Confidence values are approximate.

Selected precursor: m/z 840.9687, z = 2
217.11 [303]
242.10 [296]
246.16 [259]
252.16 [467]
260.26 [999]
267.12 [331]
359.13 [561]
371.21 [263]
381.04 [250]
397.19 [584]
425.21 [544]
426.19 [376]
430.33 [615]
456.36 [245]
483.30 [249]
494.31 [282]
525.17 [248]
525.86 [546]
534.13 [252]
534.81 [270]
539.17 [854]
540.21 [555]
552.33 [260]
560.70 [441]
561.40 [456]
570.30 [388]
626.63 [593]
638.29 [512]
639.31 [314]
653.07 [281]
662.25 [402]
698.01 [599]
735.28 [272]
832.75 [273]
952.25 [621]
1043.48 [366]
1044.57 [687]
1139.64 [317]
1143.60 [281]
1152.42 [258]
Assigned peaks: 260.26 (y2 +IK) | 359.13 (y3 +V) | 430.33 (y4 +A) | 1043.48 (y10) | 425.21 (b4) | 539.17 (b5 +N) | 638.29 (b6 +V) | 242.10 (y2-H2O)
Match: SAEHNVSLQTALAVIK, secure, 99%
Mods: none | Formula: C73H125N21O24 | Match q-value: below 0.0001 | Precursor neutral mass: 1679.923 Da | Order not fixed by the main ion series: S1-H4, S7-L12, I15-K16

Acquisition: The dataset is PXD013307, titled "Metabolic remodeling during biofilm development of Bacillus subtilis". The sample material stems from Bacillus subtilis subsp. subtilis NCIB 3610 = ATCC 6051 = DSM 10. The protein sample was treated with trypsin for digestion. Precursors were fragmented using HCD. Fragment m/z values are accurate only to about 0.5.